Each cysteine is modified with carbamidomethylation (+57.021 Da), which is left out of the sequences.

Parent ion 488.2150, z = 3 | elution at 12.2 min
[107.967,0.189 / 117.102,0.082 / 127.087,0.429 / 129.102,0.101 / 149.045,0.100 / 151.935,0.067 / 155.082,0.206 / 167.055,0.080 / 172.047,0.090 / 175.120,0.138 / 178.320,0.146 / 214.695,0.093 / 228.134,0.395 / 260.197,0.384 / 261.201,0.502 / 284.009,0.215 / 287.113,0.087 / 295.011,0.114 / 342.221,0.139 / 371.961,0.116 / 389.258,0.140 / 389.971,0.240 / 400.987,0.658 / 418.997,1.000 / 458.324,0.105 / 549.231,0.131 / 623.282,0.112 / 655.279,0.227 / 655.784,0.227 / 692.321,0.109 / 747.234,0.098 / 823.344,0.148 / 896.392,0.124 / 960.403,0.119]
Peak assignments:
m/z 127.087: a2
m/z 155.082: b2
m/z 823.344: y7
m/z 175.120: y1
m/z 549.231: y9^2
m/z 960.403: y8
Best candidate: GPPNHHMGPM[Oxidation]SER - 55%; or GPPNHHM[Oxidation]GPMSER - 35%
Protein: pre-mRNA 3' end processing protein WDR33 (WDR33, Q9C0J8) | Taxon: Homo sapiens | Neutral mass: 1461.623 Da

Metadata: The sample was sourced from Homo sapiens. Sample conditions: strain: HepG2; material: cell lysate; extract: biotinylated RNA probe streptavidin pull-down; fraction: gel band 02. The protease here was trypsin. What were the spectra measured on? Orbitrap Fusion Lumos.